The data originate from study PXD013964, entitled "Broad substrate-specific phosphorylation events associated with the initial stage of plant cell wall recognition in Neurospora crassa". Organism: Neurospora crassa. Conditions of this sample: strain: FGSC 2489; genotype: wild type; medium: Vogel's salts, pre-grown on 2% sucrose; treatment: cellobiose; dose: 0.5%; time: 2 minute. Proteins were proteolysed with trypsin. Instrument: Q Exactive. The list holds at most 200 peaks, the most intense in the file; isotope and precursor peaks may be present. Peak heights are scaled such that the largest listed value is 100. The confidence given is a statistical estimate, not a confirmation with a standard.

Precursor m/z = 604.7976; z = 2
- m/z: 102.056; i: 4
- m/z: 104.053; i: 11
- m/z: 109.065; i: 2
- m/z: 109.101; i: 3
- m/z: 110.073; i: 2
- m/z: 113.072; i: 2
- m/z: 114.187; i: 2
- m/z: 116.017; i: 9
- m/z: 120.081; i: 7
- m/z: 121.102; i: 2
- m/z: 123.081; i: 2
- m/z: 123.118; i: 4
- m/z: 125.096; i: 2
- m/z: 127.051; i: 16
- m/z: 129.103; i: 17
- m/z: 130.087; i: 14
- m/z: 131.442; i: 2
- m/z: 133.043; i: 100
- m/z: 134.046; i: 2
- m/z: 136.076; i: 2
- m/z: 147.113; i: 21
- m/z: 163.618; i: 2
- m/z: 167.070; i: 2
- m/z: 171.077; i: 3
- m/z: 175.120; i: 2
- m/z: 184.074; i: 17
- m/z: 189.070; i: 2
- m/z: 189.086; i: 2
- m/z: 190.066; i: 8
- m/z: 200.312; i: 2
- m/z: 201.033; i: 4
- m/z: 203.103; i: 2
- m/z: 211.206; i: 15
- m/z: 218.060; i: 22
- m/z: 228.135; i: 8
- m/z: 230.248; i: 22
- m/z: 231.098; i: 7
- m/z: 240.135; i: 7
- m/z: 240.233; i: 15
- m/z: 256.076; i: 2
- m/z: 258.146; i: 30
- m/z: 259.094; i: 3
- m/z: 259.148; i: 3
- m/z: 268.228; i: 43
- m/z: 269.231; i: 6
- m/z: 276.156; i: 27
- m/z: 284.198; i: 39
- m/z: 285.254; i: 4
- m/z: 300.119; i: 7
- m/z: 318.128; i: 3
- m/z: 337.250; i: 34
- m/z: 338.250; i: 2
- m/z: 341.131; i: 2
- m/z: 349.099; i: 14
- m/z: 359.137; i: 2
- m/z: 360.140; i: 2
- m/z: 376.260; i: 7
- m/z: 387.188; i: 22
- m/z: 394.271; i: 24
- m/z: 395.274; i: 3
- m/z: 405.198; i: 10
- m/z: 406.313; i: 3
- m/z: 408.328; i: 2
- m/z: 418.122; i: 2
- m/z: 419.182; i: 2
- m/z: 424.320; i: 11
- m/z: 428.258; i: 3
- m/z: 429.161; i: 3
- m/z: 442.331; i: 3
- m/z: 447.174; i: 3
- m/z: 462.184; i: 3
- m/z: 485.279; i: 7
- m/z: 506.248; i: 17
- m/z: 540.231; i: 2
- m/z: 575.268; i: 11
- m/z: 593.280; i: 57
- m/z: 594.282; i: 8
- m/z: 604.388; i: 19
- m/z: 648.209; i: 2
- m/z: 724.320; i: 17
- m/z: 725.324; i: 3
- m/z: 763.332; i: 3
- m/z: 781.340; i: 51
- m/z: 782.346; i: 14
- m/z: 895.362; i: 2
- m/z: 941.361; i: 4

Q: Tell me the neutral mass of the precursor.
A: The expression (m/z − 1.00728) × 2 evaluates to 1207.581 Da.

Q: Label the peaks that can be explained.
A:
- imm E, 102.06
- imm M, 104.05
- y1-H2O+, 129.10
- y1-NH3+, 130.09
- imm C(cam), 133.04
- imm C(cam) 13C, 134.05
- y1+, 147.11
- int. ST-H2O, 171.08
- int. GM, 189.07
- int. ST, 189.09
- int. C[Carbamidomethyl]G-CO, 190.07
- int. TE-CO, 203.10
- int. C[Carbamidomethyl]G, 218.06
- int. TE, 231.10
- a1+, 240.23
- y2-H2O+, 258.15
- int. EE, 259.09
- y2-H2O+ 13C, 259.15
- b1+, 268.23
- b1+ 13C, 269.23
- y2+, 276.16
- int. STE-H2O, 300.12
- int. STE, 318.13
- int. C[Carbamidomethyl]GM, 349.10
- int. TEE, 360.14
- y3-H2O+, 387.19
- y3+, 405.20
- b2+, 428.26
- int. STEE, 447.17
- y8-H2O++, 462.18
- b3+, 485.28
- y4+, 506.25
- y5-H2O+, 575.27
- y5+, 593.28
- y5+ 13C, 594.28
- y6+, 724.32
- y6+ 13C, 725.32
- y7-H2O+, 763.33
- y7+, 781.34
- y7+ 13C, 782.35

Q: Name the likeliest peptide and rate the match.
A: [Myristoyl]-GC[Carbamidomethyl]GMSTEEK (90%)